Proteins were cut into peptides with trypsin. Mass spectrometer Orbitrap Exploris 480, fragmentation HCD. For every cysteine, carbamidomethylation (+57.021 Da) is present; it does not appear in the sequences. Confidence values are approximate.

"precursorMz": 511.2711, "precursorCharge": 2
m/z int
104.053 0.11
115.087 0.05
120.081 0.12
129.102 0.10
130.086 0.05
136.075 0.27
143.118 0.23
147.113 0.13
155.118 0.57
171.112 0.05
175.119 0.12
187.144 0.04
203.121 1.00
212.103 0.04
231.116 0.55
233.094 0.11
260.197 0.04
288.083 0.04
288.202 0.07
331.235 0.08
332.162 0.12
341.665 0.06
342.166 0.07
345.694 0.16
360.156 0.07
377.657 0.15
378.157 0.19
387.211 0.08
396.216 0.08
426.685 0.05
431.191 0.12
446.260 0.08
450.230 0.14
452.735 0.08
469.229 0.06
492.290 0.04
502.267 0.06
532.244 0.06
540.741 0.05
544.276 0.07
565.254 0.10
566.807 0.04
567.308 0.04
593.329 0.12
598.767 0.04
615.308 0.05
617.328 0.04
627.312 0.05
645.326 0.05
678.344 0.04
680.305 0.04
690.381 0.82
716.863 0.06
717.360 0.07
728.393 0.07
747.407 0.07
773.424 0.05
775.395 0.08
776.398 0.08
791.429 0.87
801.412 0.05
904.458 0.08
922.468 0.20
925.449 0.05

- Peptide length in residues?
  It contains 9 residues.

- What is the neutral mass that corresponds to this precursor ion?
  1020.528 Da, the result of (m/z minus 1.00728) times 2.

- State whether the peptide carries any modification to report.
  No, none.

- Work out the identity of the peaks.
  147.113	y1
260.197	y2
331.235	y3
446.260	y4
593.329	y5
690.381	y6
345.694	y6^2+
791.429	y7
396.216	y7^2+
922.468	y8
231.116	b2
332.162	b3
129.102	y1-H2O
130.086	y1-NH3
773.424	y7-H2O
387.211	y7-H2O^2+
904.458	y8-H2O
452.735	y8-H2O^2+
203.121	a2
502.267	precursor-H2O^2+
233.094	internal MT
360.156	internal PFD
431.191	internal PFDA
544.276	internal PFDAL
104.053	imm(M)
120.081	imm(F)

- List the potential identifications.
  VMTPFDALK [99%]